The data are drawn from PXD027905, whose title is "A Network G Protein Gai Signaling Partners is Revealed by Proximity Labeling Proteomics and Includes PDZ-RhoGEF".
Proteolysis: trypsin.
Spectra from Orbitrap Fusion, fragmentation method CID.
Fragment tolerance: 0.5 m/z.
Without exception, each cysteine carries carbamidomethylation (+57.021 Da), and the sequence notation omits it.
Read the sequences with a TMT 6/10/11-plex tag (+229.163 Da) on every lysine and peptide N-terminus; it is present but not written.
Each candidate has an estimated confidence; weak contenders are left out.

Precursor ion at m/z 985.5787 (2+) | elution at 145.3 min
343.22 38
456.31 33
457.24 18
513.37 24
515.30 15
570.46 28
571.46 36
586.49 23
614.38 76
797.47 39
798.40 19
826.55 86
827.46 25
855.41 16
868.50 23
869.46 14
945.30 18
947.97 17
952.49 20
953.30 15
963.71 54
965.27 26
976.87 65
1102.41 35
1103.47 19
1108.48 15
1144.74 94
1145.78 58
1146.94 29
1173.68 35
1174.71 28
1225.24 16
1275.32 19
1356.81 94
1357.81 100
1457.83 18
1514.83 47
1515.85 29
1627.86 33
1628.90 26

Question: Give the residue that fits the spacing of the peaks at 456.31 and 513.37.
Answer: Delta = 57.06; match: glycine (G) (residue mass 57.02).

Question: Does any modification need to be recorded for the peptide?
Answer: Nope.

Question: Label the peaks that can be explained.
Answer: 571.46 y5; 797.47 y7 +PE; 868.50 y8 +A; 1144.74 y10 +YL; 1356.81 y12 +PD; 1457.83 y13 +T; 1514.83 y14 +G; 1627.86 y15 +L; 343.22 b1 +I; 456.31 b2 +L; 513.37 b3 +G; 614.38 b4 +T; 826.55 b6 +PD; 1173.68 b9 +YLA; 586.49 a4; 976.87 parent-H2O++; 798.40 y7 13C; 827.46 b6 13C; 869.46 y8 13C; 1145.78 y10 13C; 1174.71 b9 13C; 1357.81 y12 13C; 1515.85 y14 13C; 1628.90 y15 13C

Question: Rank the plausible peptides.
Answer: ILGTPDYLAPELLLGR [99%]

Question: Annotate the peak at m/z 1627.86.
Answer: The ion y15 gives the peak at m/z 1627.86; it corresponds to the last 15 residues (LGTPDYLAPELLLGR), charge 1+.

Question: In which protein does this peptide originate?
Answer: Serine/threonine-protein kinase greatwall (MASTL, Q96GX5), residues 738 to 753.